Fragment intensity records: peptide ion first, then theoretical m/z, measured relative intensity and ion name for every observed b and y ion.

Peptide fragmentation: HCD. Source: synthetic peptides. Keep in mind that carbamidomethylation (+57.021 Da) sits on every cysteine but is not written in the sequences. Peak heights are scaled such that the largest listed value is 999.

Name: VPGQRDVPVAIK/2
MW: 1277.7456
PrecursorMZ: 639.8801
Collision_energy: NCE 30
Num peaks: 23
147.113 599 y1
197.128 80 b2
260.197 420 y2
327.172 10 b6++
331.234 260 y3
376.706 70 b7++
425.233 270 b8++
474.767 270 b9++
510.285 509 b10++
527.355 140 y5
541.819 50 y10++
566.827 90 b11++
590.346 539 y11++
626.424 100 y6
653.337 260 b6
741.451 10 y7
752.405 330 b7
849.458 70 b8
948.526 330 b9
1019.563 999 b10
1082.632 60 y10
1132.647 420 b11
1179.684 40 y11

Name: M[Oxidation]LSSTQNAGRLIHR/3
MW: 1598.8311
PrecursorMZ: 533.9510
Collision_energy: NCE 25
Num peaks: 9
175.119 29 y1
261.127 159 b2
348.159 29 b3
468.778 29 y8++
532.807 43 y9++
583.331 58 y10++
626.847 246 y11++
670.363 999 y12++
726.905 101 y13++

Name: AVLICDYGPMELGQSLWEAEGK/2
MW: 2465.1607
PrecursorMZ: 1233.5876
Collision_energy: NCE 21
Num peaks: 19
204.134 250 y2
284.197 500 b3
397.281 375 b4
404.214 624 y4
533.257 500 y5
672.339 250 b6
719.336 624 y6
835.402 375 b7
892.423 500 b8
919.452 250 y8
1035.451 624 y18++
1091.993 624 y19++
1104.532 500 y10
1120.517 250 b10
1217.616 375 y11
1249.559 250 b11
1362.643 375 b12
1631.773 999 y15
1909.864 375 y17

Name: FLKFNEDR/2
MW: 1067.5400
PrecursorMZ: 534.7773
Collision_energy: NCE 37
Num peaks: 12
175.119 340 y1
261.160 40 b2
290.146 190 y2
389.255 20 b3
404.701 250 y6++
419.188 40 y3
461.243 40 y7++
533.231 310 y4
536.323 30 b4
680.300 999 y5
808.395 579 y6
921.479 70 y7

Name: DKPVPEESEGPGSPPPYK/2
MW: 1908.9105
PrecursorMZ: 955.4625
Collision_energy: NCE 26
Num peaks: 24
244.129 90 b2
341.182 30 b3
407.229 60 y3
440.250 500 b4
504.282 100 y4
601.334 500 y5
666.346 30 b6
735.841 639 y14++
785.375 30 y15++
795.388 30 b7
833.902 999 y16++
842.441 70 y8
882.420 30 b8
897.949 370 y17++
899.462 160 y9
1011.463 60 b9
1028.505 30 y10
1068.484 20 b10
1115.537 90 y11
1244.579 70 y12
1309.591 240 b13
1470.675 579 y14
1569.743 20 y15
1666.796 70 y16

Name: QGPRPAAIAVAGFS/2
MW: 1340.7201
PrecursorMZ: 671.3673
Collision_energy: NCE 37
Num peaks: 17
106.050 20 y1
253.118 260 y2
310.140 20 y3
339.688 90 b7++
381.177 30 y4
396.230 470 b8++
431.748 729 b9++
439.241 50 b4
481.283 80 b10++
536.294 10 b5
607.331 20 b6
678.368 360 b7
791.452 360 b8
862.489 999 b9
961.558 200 b10
1032.595 110 b11
1089.616 380 b12